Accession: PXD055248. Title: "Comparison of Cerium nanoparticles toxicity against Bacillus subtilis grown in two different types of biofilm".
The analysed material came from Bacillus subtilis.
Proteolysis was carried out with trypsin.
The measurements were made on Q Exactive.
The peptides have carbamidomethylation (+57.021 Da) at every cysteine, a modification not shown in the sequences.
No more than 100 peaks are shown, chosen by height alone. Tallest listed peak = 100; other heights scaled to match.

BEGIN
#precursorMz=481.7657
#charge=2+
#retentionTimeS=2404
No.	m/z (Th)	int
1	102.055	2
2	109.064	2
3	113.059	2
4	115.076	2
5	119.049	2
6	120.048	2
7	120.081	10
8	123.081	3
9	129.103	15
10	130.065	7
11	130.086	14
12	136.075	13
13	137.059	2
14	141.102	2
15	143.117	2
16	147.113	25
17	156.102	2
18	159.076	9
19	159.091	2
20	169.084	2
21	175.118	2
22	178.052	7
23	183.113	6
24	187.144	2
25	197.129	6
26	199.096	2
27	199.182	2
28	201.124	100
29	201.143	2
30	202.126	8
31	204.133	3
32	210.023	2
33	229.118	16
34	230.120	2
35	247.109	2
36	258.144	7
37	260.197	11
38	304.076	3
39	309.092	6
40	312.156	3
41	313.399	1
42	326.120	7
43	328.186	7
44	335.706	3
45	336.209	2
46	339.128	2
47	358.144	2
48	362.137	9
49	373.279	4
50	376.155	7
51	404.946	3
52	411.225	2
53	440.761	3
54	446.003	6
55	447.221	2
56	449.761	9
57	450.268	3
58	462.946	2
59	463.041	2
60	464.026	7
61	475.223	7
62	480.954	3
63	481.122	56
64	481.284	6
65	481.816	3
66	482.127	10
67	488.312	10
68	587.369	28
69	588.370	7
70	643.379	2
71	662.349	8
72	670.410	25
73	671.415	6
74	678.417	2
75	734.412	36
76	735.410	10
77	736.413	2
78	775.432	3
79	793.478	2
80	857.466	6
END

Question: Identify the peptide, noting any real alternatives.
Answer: DLM[+15.9949]VDILK [99%]

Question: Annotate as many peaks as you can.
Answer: y1-H2O 129.103; y1-NH3 130.086; y1 147.113; a2 201.124; a2 iso1 202.126; b2 229.118; b2 iso1 230.120; M[+15.9949]V internal 247.109; y2 260.197; b3-CH4SO 312.156; VDI internal 328.186; b3-H2O 358.144; M[+15.9949]VD internal 362.137; y3 373.279; b3 376.155; b4-CH4SO 411.225; b4 475.223; y4 488.312; y5 587.369; y5 iso1 588.370; y6-CH4SO 670.410; y6-CH4SO iso1 671.415; y6 734.412; y6 iso1 735.410; y6 iso2 736.413

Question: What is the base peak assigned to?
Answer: The identity of the m/z 201.124 peak is a2: the first 2 residues (DL), charge 1+, minus CO.